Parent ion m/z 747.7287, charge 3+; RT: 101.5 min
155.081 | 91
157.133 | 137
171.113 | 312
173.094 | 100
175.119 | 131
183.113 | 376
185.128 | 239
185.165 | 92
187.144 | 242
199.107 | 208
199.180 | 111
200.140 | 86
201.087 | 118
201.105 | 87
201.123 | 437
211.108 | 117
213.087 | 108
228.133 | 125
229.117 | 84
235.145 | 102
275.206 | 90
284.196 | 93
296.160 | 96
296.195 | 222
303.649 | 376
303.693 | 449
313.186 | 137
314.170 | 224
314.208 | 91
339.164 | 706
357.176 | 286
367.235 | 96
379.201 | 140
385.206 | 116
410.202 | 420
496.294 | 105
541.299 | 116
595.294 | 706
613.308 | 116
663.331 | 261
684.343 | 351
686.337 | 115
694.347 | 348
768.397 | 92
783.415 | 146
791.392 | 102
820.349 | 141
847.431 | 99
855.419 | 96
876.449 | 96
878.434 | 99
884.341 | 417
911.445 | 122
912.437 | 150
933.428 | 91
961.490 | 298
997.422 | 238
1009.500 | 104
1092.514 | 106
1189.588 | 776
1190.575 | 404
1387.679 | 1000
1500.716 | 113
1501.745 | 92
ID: EVQALVTIPTPMGIQHFMTK
Reliability: 99%
Also possible: -
Calculated monoisotopic mass: 2240.1697 Da
Precursor error: -2.4 ppm
Explained intensity: 56%
Organism: Streptococcus mutans
Observed mass: 2240.164 Da
Order not shown by the fragments: E1-V2, A4-L5, V6-I8, P9-T10, G13-I14, H16-F17, M18-K20
Explained peaks: 1387.679 -> y12, 1189.588 -> y10, 339.164 -> b3-H2O, 595.294 -> y10++, 201.123 -> a2, 410.202 -> b4-H2O, 694.347 -> y12++, 171.113 -> internal-GI, 961.490 -> y8, 357.176 -> b3, 663.331 -> y5, 185.128 -> internal-AL, 296.195 -> internal-LVT-H2O, 199.107 -> internal-PT, 379.201 -> y3, 313.186 -> internal-QAL, 157.133 -> internal-AL-CO, 228.133 -> internal-VQ, 211.108 -> b2-H2O, 541.299 -> b5, 1092.514 -> y9, 791.392 -> y6, 296.160 -> internal-PTP, 284.196 -> internal-ALV, 314.208 -> internal-LVT, 200.140 -> internal-VQ-CO, 229.117 -> b2

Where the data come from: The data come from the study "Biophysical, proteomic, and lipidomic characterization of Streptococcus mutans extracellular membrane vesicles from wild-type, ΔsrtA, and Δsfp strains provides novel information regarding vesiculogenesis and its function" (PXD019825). The sample material stems from Streptococcus mutans serotype C. Recorded for this sample: material: cytoplasmic membrane; medium: Terleckyj defined medium; genotype: wild type. Proteolytic enzyme: trypsin. Which instrument? Q Exactive HF.